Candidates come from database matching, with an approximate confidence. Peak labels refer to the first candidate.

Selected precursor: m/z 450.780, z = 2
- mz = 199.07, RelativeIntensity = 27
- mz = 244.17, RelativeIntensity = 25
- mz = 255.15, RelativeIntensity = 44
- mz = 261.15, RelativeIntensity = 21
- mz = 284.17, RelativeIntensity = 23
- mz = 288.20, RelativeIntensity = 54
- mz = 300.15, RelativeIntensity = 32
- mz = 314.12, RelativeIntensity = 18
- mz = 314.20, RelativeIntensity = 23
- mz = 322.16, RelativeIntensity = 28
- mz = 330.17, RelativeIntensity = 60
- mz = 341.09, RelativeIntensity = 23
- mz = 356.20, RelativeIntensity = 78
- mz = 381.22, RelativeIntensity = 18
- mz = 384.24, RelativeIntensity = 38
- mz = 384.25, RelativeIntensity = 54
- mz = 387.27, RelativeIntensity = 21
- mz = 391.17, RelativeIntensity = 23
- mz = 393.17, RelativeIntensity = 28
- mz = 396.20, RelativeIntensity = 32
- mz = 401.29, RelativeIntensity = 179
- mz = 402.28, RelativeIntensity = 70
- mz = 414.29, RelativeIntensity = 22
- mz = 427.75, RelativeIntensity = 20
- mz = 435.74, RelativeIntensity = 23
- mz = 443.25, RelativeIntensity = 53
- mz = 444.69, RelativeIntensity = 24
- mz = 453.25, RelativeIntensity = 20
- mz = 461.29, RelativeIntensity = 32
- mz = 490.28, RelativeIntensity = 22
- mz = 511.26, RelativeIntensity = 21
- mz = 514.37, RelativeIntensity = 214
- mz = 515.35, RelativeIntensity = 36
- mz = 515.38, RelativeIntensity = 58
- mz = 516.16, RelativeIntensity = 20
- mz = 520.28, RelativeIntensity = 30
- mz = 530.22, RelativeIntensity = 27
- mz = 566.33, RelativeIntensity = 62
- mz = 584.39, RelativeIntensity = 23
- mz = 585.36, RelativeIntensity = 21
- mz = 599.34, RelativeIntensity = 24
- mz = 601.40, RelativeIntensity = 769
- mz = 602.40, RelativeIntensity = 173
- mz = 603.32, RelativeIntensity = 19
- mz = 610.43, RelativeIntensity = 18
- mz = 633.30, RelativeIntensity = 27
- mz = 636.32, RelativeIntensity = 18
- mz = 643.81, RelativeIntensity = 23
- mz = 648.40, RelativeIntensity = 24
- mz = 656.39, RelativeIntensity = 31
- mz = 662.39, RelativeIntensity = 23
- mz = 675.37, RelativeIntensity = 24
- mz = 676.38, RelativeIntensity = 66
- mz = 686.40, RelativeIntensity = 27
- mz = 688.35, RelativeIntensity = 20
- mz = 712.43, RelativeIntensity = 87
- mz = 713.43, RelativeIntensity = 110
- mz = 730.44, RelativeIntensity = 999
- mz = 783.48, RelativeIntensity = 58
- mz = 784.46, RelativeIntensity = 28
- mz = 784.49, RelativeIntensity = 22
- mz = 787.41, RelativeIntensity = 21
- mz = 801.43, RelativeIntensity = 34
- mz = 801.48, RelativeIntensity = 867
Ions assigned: y6 (730.44), y7 (801.48), y5 (601.40), y4 (514.37), y3 (401.29), y6-18 (712.43), internal ESL (330.17), y7-18 (783.48), y2 (288.20), internal ESLI (443.25), y7-17 (784.46)
Suggested sequence: VAESLILR, 99%
Monoisotopic mass: 899.5440 Da
Share of listed intensity explained: 65%
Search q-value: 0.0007
From protein: D-alanine--D-alanine ligase (ddl, A0A858XS47)
Organism: Phocaeicola dorei
Order taken from the database: L7-R8

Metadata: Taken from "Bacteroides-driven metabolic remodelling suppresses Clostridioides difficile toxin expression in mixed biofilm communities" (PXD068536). Source organism: Phocaeicola dorei CL02T00C15. The study asks how Bacteroides species change Clostridioides difficile toxin expression in mixed biofilms. Proteomics compares Phocaeicola (Bacteroides) dorei biofilms grown alone with biofilms co-cultured with C. difficile, three biological replicates each. Experimental condition: strain: CL02T00C15; medium: SAB+ broth. The peptides come from proteins digested with trypsin. Instrument for these spectra: timsTOF Pro.